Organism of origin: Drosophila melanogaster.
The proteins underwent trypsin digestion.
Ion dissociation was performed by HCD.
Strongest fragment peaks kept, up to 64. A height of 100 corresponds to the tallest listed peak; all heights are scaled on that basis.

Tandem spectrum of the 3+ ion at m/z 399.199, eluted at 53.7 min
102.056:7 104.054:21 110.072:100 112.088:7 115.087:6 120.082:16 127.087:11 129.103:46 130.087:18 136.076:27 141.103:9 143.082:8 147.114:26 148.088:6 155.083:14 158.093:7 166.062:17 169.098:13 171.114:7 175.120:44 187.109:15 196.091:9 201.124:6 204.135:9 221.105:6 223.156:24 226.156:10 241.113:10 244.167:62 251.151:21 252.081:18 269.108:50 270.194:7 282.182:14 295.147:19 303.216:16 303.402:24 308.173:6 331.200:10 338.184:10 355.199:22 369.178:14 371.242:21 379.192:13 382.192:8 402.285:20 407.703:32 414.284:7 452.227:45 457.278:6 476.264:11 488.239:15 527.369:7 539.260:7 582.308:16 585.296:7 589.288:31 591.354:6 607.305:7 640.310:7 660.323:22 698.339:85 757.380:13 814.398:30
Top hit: MHIGPAHNYR (99%)
Elemental formula: C52H78N18O13S | Peptide ends: one end was not made by the enzyme
Fragment matches:
102.056 7 ?
104.054 21 Imm-M
110.072 100 Imm-H
112.088 7 Imm-R-NH3
115.087 6 ?
120.082 16 ?
127.087 11 internal GP-CO
129.103 46 ?
130.087 18 ?
136.076 27 Imm-Y
141.103 9 internal PA-CO
143.082 8 ?
147.114 26 ?
148.088 6 ?
155.083 14 internal GP
158.093 7 y_1-NH3
166.062 17 ?
169.098 13 internal PA
171.114 7 internal IG
175.120 44 y_1
187.109 15 ?
196.091 9 ?
201.124 6 ?
204.135 9 ?
221.105 6 ?
223.156 24 internal HI-CO
226.156 10 ?
241.113 10 a_2
244.167 62 ?
251.151 21 internal HI
252.081 18 ?
269.108 50 b_2
270.194 7 ?
282.182 14 ?
295.147 19 y_4++
303.216 16 ?
303.402 24 ?
308.173 6 internal HIG
331.200 10 ?
338.184 10 y_2
355.199 22 ?
369.178 14 ?
371.242 21 ?
379.192 13 y_6++
382.192 8 b_3
402.285 20 ?
407.703 32 y_7++
414.284 7 ?
452.227 45 y_3
457.278 6 ?
476.264 11 ?
488.239 15 ?
527.369 7 ?
539.260 7 ?
582.308 16 ?
585.296 7 ?
589.288 31 y_4
591.354 6 ?
607.305 7 b_6
640.310 7 ?
660.323 22 y_5
698.339 85 ?
757.380 13 y_6
814.398 30 y_7